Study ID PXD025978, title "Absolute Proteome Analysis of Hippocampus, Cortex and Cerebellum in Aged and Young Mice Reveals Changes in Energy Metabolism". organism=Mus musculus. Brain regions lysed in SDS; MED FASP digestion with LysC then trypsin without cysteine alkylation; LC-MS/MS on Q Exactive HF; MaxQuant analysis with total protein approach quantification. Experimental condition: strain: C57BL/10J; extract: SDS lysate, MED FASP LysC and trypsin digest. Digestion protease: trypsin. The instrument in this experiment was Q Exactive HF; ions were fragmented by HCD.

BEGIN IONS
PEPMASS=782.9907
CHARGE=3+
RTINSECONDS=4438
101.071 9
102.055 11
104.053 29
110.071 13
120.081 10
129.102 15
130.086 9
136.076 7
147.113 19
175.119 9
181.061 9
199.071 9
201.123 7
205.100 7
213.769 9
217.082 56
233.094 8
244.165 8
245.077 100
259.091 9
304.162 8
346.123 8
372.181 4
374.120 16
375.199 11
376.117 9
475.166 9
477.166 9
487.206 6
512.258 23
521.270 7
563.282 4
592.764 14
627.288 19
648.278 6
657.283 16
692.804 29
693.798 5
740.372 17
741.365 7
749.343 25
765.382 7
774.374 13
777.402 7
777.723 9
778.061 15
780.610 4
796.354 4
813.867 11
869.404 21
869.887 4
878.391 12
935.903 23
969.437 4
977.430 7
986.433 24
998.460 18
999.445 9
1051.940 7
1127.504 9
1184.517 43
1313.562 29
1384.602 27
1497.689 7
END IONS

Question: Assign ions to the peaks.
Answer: 175.119 -> y1 | 304.162 -> y2 | 375.199 -> y3 | 512.258 -> y4 | 627.288 -> y5 | 740.372 -> y6 | 869.404 -> y7 | 998.460 -> y8 | 1127.504 -> y9 | 1184.517 -> y10 | 592.764 -> y10++ | 1313.562 -> y11 | 657.283 -> y11++ | 1384.602 -> y12 | 692.804 -> y12++ | 1497.689 -> y13 | 749.343 -> y13++ | 813.867 -> y14++ | 878.391 -> y15++ | 935.903 -> y16++ | 986.433 -> y17++ | 1051.940 -> y18++ | 245.077 -> b2 | 376.117 -> b3 | 477.166 -> b4 | 648.278 -> y11-H2O++ | 869.887 -> y15-NH3++ | 977.430 -> y17-H2O++ | 217.082 -> a2 | 205.100 -> internal MT-CO | 233.094 -> internal MT | 259.091 -> internal EE | 346.123 -> internal TDE | 374.120 -> internal DEE | 475.166 -> internal TDEE | 487.206 -> internal DEEL | 102.055 -> immonium E | 104.053 -> immonium M | 110.071 -> immonium H

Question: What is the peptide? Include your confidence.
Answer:
- DEMTDEELAEGEEEIDHAER [99%]

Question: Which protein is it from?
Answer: Calcium-transporting ATPase (Atp2b3, Q0VF55), residues 1076 to 1095.

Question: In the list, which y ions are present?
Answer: y1, y2, y3, y4, y5, y6, y7, y8, y9, y10, y11, y12, y13, y14, y15, y16, y17 and y18.

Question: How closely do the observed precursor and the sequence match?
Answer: The theoretical m/z is 782.9887, which gives an error of +2.6 ppm.